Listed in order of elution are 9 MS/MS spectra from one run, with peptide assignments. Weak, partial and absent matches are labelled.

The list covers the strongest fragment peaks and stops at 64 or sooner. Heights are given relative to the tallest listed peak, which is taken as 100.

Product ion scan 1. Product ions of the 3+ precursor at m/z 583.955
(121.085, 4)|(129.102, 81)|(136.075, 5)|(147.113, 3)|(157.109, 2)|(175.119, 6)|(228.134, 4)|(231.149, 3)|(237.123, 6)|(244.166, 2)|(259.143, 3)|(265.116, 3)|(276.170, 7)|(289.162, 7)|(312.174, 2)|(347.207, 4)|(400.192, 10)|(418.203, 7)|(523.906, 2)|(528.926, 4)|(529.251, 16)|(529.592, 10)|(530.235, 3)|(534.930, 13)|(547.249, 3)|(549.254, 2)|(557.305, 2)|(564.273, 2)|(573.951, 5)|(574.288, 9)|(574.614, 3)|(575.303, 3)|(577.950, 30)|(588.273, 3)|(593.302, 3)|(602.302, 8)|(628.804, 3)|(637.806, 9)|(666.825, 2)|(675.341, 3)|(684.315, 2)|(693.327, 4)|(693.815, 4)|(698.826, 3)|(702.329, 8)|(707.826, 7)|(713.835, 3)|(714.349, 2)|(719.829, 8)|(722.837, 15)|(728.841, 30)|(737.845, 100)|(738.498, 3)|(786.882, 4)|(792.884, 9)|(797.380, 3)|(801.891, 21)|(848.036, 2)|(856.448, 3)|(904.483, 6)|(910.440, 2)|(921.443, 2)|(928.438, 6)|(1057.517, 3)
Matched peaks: no assignments
ID: none found

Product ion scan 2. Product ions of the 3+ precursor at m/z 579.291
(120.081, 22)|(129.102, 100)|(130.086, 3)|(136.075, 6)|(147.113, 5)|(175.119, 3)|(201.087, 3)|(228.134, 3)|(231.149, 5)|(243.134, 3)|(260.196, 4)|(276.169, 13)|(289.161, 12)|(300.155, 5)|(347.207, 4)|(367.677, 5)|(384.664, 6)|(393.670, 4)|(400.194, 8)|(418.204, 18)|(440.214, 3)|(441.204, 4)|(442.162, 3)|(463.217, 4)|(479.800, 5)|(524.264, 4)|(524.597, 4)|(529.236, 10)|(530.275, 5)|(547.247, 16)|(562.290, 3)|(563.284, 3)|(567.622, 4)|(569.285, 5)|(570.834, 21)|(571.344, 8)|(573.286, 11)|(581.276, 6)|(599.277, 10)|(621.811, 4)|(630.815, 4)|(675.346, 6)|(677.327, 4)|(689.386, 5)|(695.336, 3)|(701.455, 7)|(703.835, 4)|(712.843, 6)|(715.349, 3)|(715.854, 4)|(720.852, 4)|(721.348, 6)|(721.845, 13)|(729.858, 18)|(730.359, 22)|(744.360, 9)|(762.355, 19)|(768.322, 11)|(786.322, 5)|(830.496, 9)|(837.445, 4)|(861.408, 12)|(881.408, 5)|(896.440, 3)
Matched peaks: no assignments
ID: no peptide assigned

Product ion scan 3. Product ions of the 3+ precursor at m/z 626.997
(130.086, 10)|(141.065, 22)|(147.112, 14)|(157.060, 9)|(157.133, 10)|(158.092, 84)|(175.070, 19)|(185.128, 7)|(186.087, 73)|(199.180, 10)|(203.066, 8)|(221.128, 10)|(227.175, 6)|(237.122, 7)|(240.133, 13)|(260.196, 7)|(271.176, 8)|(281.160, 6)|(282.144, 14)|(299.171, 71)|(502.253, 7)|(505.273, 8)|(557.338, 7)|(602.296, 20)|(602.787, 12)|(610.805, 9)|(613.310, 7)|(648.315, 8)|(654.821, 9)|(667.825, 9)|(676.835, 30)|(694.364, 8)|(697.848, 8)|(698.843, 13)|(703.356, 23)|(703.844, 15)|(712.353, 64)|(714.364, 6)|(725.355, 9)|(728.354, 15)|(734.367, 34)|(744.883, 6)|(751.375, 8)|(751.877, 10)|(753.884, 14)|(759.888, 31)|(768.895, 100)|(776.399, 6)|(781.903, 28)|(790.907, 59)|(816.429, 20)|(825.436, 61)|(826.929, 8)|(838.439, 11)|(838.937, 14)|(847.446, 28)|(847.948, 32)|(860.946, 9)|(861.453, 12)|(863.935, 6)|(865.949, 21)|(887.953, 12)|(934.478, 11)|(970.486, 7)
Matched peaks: y1 (147.112), y4 (505.273), y11++ (648.315), y12++ (698.843), y13++ (734.367), y14++ (790.907), y15++ (847.446), b2 (186.087), b3 (299.171), y1-NH3 (130.086), y10-H2O++ (610.805), y13-H2O++ (725.355), y14-H2O++ (781.903), y15-H2O++ (838.439), y15-NH3++ (838.937), b3-H2O (281.160), b3-NH3 (282.144), a2 (158.092), a3 (271.176), int. AI-CO (157.133), int. AI (185.128), int. IL-CO (199.180), int. IL (227.175), y15++ M+1 (847.948)
ID: NAILATGSRPIELPNFK and a calcium ion in place of two protons (+37.947 Da), position not fixed by the fragments [40%]; something else [60%]

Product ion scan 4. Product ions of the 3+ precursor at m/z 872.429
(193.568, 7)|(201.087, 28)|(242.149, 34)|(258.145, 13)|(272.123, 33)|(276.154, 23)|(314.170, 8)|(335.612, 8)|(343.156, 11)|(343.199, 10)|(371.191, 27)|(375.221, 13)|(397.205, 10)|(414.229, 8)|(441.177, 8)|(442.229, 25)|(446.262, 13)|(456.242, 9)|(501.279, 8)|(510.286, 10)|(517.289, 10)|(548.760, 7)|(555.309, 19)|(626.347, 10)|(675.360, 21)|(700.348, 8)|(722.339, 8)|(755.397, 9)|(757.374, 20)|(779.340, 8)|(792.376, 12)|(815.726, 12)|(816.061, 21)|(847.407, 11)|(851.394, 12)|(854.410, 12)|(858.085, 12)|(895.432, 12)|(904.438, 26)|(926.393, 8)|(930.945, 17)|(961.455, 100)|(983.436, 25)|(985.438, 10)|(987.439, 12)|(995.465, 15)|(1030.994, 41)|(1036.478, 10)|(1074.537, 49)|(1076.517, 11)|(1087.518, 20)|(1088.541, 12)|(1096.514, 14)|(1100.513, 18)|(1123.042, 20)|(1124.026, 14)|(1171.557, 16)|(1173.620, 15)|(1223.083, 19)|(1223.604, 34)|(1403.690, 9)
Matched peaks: y2 (276.154), y3 (375.221), y4 (446.262), y5 (517.289), y7 (675.360), y9 (847.407), y10 (904.438), y11 (961.455), y12 (1074.537), y13 (1173.620), y18++ (895.432), y19++ (930.945), y20++ (995.465), y21++ (1030.994), y22++ (1087.518), y23++ (1123.042), y25++ (1223.083), y25+++ (815.726), b3 (242.149), b4 (371.191), b5 (442.229), b6 (555.309), b7 (626.347), b8 (755.397), y2-H2O (258.145), b23-H2O++ (1076.517), a5 (414.229), int. AE (201.087), int. AEA (272.123), int. EAL (314.170), y25+++ M+1 (816.061)
ID: AVAEALAEAKDTYSVIGGGDSAAAVEK with a sodium ion in place of a proton (+21.982 Da) (unlocalised) [90%]
Organism: Bacillus atrophaeus

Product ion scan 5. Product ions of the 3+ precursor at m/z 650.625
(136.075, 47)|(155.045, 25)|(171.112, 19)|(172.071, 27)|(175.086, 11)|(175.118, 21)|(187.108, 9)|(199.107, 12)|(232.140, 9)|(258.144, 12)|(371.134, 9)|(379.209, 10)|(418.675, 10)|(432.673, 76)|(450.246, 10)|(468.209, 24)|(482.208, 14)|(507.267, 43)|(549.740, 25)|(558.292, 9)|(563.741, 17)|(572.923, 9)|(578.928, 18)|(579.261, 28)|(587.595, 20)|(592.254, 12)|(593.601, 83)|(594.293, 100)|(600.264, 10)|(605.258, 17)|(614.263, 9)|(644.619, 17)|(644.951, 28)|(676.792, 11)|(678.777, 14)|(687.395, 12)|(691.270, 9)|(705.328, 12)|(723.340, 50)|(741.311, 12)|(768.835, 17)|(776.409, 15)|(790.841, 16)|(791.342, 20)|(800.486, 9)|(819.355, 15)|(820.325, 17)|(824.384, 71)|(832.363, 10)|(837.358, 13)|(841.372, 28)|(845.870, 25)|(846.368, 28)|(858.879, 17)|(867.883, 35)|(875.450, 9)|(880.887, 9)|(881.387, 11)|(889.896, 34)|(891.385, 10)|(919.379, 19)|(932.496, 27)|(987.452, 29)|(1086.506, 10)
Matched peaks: y1 (175.118), y2 (232.140), y3 (379.209), y4 (450.246), y5 (507.267), y6 (594.293), y7 (723.340), y8 (824.384), y9 (987.452), y10 (1086.506), y12++ (676.792), y13++ (741.311), y14++ (790.841), y15++ (841.372), y16++ (889.896), y16+++ (593.601), b2 (172.071), y7-H2O (705.328), y15-H2O++ (832.363), y16-H2O++ (880.887), y16-NH3++ (881.387), b2-NH3 (155.045), prec-H2O+++ (644.619), prec-NH3+++ (644.951), int. PT-CO (171.112), int. PT (199.107), imm. Y (136.075), y14++ M+1 (791.342)
ID: GNPTVEVEVYTESGAFGR with a calcium ion in place of two protons (+37.947 Da); the site is not settled [90%]
Organism: Bacillus atrophaeus

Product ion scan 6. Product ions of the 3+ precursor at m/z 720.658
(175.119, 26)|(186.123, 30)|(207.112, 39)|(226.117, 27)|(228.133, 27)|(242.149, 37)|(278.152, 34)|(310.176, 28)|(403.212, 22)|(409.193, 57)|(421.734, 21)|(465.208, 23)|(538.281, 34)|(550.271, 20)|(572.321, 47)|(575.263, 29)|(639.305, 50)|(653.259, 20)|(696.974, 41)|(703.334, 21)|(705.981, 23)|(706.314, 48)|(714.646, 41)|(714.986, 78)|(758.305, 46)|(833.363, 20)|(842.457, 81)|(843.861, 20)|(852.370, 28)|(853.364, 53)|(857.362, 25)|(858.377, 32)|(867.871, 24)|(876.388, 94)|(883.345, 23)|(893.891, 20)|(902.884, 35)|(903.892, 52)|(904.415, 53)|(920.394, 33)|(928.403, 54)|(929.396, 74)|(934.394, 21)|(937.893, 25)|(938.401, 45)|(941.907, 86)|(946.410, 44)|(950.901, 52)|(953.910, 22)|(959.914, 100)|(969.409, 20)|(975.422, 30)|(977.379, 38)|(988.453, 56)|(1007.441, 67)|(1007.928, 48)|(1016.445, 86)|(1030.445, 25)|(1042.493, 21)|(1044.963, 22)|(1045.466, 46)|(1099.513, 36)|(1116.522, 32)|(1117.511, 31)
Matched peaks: y2 (278.152), y3 (409.193), y5 (653.259), y7 (883.345), y14++ (852.370), y15++ (902.884), y16++ (959.914), y17++ (1016.445), y18++ (1044.963), y18+++ (696.974), b3 (242.149), b12++ (639.305), b16++ (876.388), b17++ (941.907), b18++ (1007.441), y14-NH3++ (843.861), y15-H2O++ (893.891), y16-H2O++ (950.901), y17-NH3++ (1007.928), b16-NH3++ (867.871), prec-H2O+++ (714.646), prec-NH3+++ (714.986), int. IN (228.133), y18++ M+1 (1045.466)
ID: AGINTVQELANKTEEDMMK + a calcium ion in place of two protons (+37.947 Da) (site open) [90%]
Organism: Bacillus atrophaeus

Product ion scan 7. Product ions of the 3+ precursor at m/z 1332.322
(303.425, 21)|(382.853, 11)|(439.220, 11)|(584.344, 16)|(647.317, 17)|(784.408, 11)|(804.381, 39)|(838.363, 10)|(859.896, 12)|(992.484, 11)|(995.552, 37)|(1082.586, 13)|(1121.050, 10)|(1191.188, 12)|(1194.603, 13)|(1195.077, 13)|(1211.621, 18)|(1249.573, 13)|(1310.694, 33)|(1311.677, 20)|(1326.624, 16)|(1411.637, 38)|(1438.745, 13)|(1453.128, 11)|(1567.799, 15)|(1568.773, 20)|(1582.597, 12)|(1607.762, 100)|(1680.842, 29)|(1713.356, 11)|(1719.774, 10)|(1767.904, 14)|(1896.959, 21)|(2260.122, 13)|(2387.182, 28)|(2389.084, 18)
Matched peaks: y3 (439.220), y5 (647.317), y12 (1411.637), y14 (1607.762), y14++ (804.381), b5 (584.344), b9 (995.552), b10 (1082.586), b11 (1211.621), b12 (1310.694), b13 (1438.745), b14 (1567.799), b14++ (784.408), b16 (1767.904), b17 (1896.959), b18++ (992.484), b21 (2387.182), y15-NH3++ (859.896), b11-NH3 (1194.603), b20-H2O++ (1121.050)
ID: SLLRNPNTVSEVQELSESQFQPVYEQSGLSHAYEK picked at isotope +1 [90%]
PTMs: none; Share of listed intensity explained: 66%; Organism: Bacillus atrophaeus

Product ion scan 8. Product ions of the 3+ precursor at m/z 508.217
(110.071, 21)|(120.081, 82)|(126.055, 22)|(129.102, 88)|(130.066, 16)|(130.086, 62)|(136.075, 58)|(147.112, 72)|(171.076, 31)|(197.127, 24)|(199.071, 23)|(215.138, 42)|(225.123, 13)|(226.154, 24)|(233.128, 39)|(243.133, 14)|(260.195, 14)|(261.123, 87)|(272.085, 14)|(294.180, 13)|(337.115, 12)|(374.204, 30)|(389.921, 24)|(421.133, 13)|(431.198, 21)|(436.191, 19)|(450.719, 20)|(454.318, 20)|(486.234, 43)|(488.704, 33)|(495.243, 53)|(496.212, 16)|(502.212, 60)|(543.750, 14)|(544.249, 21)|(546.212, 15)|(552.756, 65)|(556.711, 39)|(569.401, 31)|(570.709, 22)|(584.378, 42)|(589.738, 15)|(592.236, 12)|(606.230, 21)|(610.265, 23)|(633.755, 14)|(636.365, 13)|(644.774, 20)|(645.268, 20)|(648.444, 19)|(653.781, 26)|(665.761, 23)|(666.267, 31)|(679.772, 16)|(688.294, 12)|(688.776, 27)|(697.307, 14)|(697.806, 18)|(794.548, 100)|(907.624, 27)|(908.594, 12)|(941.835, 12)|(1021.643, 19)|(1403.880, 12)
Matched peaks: y1 (147.112), y2 (294.180), y6 (636.365), y10++ (552.756), y11++ (610.265), y12++ (653.781), y12+++ (436.191), y13++ (697.307), y1-H2O (129.102), y1-NH3 (130.086), y10-H2O++ (543.750), y10-NH3++ (544.249), y12-H2O++ (644.774), y12-NH3++ (645.268), y13-H2O++ (688.294), y13-NH3++ (688.776), b2-H2O (199.071), prec-H2O+++ (502.212), imm. F (120.081), y13++ M+1 (697.806)
ID: ESSDDAPFSALAFK and a calcium ion in place of two protons (+37.947 Da), position not fixed by the fragments [90%]
Organism: Bacillus atrophaeus

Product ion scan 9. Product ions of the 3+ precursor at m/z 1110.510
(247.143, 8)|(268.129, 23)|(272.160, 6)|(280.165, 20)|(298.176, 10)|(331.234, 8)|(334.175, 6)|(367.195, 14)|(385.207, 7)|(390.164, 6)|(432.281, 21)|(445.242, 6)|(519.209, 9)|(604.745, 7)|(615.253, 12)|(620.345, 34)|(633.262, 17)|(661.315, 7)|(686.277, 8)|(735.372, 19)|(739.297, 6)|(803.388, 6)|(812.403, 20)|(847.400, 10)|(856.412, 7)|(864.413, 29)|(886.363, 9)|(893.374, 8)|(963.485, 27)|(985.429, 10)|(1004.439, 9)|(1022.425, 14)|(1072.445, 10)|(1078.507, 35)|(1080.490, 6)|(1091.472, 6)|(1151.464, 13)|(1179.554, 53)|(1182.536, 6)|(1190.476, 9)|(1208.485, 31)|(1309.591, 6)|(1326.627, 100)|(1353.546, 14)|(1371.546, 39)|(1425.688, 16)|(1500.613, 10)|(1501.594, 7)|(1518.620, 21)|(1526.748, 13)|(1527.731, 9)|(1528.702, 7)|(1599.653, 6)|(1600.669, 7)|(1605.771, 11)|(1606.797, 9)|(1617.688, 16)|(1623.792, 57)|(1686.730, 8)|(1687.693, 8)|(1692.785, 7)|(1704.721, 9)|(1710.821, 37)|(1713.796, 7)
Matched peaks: y3 (331.234), y4 (432.281), y6 (620.345), y7 (735.372), y8 (864.413), y9 (963.485), y10 (1078.507), y11 (1179.554), y12 (1326.627), y13 (1425.688), y14 (1526.748), y15 (1623.792), y15++ (812.403), y16 (1710.821), b3 (272.160), b7 (633.262), b9 (893.374), b10 (1022.425), b11 (1151.464), b12 (1208.485), b13 (1371.546), b14 (1518.620), b15 (1617.688), b16 (1704.721), y12-NH3 (1309.591), y15-H2O (1605.771), y15-H2O++ (803.388), b7-H2O (615.253), b12-H2O (1190.476), b13-H2O (1353.546), b14-H2O (1500.613), b16-H2O (1686.730), int. FV (247.143), int. PTV-H2O (280.165), int. PTV (298.176), int. FVS (334.175), int. VSPT (385.207), int. PYE (390.164), int. PTVF (445.242), int. PYEE (519.209), int. PTVFTD (661.315), int. PYEEGY (739.297)
ID: AVTGGSC[+57.0215]PYEEGYFVSPTVFTDVEDGMTIAK picked at isotope +2 [99%]
PTMs: carbamidomethylation on C7; Share of listed intensity explained: 81%; Organism: Bacillus atrophaeus

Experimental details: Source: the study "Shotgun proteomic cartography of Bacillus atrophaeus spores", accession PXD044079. The sample was taken from Bacillus atrophaeus ATCC 9372. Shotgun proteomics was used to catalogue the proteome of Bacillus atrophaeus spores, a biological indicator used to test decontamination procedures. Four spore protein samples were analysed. Recorded for this sample: strain: ATCC 9372; material: spores; extract: SDS-PAGE single band, trypsin digest. Digestion: trypsin. The instrument used was Q Exactive HF.